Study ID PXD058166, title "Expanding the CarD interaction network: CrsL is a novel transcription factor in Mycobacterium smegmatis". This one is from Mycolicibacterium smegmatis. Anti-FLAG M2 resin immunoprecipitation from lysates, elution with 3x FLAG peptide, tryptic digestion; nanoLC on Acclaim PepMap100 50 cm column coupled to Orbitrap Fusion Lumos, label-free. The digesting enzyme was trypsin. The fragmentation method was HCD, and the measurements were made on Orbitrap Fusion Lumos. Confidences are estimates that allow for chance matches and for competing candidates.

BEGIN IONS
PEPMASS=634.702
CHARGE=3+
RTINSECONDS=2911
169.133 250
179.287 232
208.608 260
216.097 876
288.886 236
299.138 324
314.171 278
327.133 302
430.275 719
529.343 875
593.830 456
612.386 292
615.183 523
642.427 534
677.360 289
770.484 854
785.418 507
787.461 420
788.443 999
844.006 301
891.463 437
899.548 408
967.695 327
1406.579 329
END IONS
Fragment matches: 216.097 b2, 430.275 y4, 529.343 y5, 642.427 y6, 770.484 y7, 787.461 y15 2+, 844.006 y16 2+, 891.463 b9
Candidate peptides:
  SQLGSHPIAIQQLVAIAR (confidence 90%)
Modifications: none
Intensity explained: 45%
Neutral mass: 1901.084 Da